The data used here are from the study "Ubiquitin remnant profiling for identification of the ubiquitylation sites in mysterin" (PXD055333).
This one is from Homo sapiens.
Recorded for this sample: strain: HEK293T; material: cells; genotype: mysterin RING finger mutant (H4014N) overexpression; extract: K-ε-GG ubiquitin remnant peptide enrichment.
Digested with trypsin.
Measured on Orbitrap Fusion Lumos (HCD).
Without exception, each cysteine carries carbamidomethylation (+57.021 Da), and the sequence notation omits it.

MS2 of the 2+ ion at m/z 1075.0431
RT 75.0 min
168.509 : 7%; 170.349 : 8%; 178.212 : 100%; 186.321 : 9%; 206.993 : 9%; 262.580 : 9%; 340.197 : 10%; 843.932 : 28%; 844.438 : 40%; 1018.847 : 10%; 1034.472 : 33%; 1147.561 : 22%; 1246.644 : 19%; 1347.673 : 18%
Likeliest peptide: FLSDPK[+114.0429]TVLSAESEELNR
Confidence: very likely
PTMs: a diglycine remnant of ubiquitin on K6
Elemental formula: C92H149N25O34
Calculated mass: 2148.0699 Da
Mass error: +0.8 ppm
Intensity explained: 50%
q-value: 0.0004
Protein: Mediator of RNA polymerase II transcription subunit 23 (MED23, Q9ULK4)
Protein positions: 668-685
Species: Homo sapiens
Order taken from the database: F1-D4, P5-K6, S10-R18
Ions assigned:
  843.93 y14 2+
  844.44 y14 2+ isotope
  1034.47 y9
  1147.56 y10
  1246.64 y11
  1347.67 y12